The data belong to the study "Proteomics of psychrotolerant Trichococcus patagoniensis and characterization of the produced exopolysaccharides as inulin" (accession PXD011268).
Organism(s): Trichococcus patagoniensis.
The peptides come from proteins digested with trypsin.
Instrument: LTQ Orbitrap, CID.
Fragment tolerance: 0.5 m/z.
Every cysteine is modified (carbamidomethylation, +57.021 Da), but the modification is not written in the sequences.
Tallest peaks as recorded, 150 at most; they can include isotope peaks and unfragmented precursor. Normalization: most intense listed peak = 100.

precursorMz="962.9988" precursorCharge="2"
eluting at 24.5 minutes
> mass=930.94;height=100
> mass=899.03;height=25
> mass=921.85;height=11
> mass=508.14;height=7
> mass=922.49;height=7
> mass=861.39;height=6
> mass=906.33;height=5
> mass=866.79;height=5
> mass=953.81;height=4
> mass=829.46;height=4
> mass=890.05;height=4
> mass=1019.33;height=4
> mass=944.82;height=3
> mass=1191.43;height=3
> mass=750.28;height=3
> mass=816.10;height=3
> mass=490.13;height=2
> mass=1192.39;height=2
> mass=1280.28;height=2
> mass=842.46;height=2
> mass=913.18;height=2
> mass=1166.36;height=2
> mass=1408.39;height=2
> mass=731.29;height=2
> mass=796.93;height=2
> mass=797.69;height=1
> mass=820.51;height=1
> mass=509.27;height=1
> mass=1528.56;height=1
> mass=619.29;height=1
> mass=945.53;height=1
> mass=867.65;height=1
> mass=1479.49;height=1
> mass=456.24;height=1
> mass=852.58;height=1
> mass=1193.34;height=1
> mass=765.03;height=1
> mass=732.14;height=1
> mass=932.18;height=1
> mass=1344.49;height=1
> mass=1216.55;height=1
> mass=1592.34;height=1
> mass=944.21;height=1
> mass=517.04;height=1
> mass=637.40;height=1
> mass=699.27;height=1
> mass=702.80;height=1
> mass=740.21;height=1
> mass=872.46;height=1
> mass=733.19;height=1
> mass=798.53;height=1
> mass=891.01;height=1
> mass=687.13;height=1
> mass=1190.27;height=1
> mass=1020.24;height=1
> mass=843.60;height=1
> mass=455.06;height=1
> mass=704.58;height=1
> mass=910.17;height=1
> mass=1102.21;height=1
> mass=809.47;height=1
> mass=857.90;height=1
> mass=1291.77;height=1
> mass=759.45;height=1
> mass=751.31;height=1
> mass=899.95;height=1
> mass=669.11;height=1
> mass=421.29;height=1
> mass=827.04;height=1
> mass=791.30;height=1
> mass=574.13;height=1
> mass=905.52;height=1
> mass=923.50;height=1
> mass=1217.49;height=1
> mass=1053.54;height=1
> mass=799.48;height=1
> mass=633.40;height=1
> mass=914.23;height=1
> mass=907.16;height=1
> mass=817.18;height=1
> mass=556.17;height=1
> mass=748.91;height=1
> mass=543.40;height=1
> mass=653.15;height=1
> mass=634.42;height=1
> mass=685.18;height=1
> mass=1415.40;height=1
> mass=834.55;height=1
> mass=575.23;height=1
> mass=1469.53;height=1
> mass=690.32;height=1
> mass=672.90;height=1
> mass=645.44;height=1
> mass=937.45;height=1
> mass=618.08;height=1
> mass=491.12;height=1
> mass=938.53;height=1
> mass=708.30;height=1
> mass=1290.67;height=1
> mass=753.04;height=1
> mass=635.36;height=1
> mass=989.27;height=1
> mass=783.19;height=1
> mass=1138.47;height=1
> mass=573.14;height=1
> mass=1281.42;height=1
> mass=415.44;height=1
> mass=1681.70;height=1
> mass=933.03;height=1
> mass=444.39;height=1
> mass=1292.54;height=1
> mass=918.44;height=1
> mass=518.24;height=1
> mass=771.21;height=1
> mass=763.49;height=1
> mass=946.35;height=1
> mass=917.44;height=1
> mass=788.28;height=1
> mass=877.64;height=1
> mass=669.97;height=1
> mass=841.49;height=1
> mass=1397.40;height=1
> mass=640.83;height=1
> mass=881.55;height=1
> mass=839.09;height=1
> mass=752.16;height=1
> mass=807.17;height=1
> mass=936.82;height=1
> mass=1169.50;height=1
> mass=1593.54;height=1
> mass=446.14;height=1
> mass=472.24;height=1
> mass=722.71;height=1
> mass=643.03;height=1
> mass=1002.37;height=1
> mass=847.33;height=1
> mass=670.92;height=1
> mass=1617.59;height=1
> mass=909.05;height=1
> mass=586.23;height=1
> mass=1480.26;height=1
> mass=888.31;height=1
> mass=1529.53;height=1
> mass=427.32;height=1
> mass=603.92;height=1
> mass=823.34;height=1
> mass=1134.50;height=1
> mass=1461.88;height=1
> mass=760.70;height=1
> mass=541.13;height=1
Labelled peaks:
| m/z | ion |
|---|---|
| 861.39 | b(15)(2+) |
| 890.05 | b(16)(2+) |
| 906.33 | b(8) |
| 907.16 | b(8) iso1 |
| 953.81 | precursor-H2O(2+) |
| 1019.33 | y(9) |
| 1020.24 | y(9) iso1 |
| 1280.28 | b(11) |
| 1281.42 | b(11) iso1 |
Best match: SRLVSM[Oxidation]TDM[Oxidation]LNKALEGK, highly likely
Modifications: oxidation on M6 and oxidation on M9
Cleavages seen: 4 of 16
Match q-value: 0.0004
Protein match: Fructose-bisphosphate aldolase (C8U37_11733, A0A2T5IF45)
Protein positions: 2-18
Species: Trichococcus patagoniensis
Neutral mass: 1923.983 Da
Order not shown by the fragments: S1-D8, M9-N11, K12-E15